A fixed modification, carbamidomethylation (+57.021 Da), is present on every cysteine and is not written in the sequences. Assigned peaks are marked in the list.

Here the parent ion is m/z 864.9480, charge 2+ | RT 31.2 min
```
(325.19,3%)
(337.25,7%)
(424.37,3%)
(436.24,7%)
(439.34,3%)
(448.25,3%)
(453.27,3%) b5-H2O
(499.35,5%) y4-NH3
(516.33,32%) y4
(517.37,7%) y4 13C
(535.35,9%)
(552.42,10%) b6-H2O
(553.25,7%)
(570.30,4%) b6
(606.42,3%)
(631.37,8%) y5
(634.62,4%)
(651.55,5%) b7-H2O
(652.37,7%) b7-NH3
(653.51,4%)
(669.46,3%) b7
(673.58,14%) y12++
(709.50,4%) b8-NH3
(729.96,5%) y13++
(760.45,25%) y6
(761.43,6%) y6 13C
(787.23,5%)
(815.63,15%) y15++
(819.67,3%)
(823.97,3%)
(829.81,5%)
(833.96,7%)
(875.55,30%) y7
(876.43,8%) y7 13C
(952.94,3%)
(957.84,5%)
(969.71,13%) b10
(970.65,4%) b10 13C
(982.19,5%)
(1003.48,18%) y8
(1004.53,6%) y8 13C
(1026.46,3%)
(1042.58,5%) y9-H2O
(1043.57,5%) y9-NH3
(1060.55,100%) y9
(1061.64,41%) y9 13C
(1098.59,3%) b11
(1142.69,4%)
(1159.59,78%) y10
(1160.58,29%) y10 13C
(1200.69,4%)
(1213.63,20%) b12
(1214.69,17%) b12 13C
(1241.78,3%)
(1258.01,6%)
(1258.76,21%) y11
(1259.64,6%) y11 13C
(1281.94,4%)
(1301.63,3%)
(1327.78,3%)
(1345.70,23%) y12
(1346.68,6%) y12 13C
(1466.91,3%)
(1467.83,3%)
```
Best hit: VGNLSVVGKDEDNVQR
Estimated confidence: confident, 99%
Next best: none close
Modifications: none
Elemental formula: C71H121N23O27
Precursor error: +0.7 ppm
Intensity explained: 82%
Bonds covered: 11 of 15
Protein: Aspartate aminotransferase, cytoplasmic (GOT1, P00504)
Residues: 267-282
Precursor neutral mass: 1727.881 Da

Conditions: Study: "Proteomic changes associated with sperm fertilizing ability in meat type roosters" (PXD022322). The sample comes from Gallus gallus. The proteins had been digested by trypsin. Instrument | LTQ Orbitrap Velos. The fragment scans are low resolution (about ±0.5 m/z).